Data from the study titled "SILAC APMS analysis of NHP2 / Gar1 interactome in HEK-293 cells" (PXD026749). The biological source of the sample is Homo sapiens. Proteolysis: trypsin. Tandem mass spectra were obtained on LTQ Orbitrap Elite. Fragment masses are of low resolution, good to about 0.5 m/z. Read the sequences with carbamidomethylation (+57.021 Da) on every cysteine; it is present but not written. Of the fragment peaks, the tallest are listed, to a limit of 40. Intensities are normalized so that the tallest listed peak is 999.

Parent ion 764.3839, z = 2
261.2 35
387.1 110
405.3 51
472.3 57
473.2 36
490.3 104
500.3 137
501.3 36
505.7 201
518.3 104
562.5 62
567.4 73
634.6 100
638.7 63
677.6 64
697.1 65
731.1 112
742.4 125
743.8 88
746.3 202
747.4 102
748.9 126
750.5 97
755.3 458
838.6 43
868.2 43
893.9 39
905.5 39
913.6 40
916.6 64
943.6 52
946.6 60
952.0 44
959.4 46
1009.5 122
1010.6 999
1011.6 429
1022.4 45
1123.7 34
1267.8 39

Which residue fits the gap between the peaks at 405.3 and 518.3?
The residue matching the gap of 113.0 is leucine or isoleucine (L/I), residue mass 113.1.

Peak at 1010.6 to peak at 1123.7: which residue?
The gap amounts to 113.1; the matching residue is leucine or isoleucine (L/I) at residue mass 113.1.

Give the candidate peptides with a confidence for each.
IFGSIPM(+15.99)QACQQK(+4.03) (confidence 99%)

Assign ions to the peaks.
567.4: y4, 913.6: y7, 1010.6: y8, 505.7: y8++, 1123.7: y9, 562.5: y9++, 1267.8: y11, 634.6: y11++, 405.3: b4, 518.3: b5, 387.1: b4-H2O, 500.3: b5-H2O, 943.6: b9-H2O, 490.3: a5, 755.3: p-H2O++, 501.3: b5-H2O 13C, 1011.6: y8 13C

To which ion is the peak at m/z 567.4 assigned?
The peak at m/z 567.4 is assigned to y4, which represents the last 4 residues (CQQK), charge 1+.